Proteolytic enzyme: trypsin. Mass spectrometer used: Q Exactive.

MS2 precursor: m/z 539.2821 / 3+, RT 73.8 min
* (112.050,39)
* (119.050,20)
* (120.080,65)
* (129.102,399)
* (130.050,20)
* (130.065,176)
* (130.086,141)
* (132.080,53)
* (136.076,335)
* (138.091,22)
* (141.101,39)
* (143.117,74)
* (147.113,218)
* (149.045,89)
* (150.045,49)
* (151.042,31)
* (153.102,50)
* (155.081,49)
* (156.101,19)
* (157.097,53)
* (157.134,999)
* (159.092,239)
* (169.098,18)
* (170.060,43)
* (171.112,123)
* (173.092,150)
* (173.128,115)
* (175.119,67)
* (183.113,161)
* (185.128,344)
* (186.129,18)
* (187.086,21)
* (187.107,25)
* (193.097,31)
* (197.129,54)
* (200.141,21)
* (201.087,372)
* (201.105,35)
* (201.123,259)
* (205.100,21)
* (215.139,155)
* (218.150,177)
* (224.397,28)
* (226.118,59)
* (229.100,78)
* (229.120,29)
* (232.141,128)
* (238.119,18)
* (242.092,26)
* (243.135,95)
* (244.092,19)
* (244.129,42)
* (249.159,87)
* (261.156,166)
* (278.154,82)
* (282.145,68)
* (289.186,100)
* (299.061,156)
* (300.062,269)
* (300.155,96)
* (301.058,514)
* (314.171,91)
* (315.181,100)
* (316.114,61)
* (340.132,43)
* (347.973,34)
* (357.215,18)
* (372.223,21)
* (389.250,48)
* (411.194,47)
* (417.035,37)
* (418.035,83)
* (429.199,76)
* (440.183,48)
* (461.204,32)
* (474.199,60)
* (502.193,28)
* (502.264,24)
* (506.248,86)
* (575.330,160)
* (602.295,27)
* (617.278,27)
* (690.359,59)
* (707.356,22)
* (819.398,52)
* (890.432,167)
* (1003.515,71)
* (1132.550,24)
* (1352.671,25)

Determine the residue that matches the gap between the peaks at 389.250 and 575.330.
The spacing comes out at 186.080. That corresponds to tryptophan (W), residue mass 186.079.

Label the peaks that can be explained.
147.113: y1 +K
261.156: y2 +N
389.250: y3 +K
575.330: y4 +W
690.359: y5 +D
819.398: y6 +E
890.432: y7 +A
1003.515: y8 +L
502.264: y8^2
185.128: b2 +AL
314.171: b3 +E
129.102: y1-18
130.086: y1-17
244.129: y2-17
372.223: y3-17
707.356: y12-18^2
157.134: a2
282.145: internal EVA-18
300.155: internal EVA
316.114: internal AED
429.199: internal EVAE
502.193: internal AEDW
159.092: imm. W

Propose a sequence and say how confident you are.
ALEVAELAEDWKNK
Posterior probability: 99%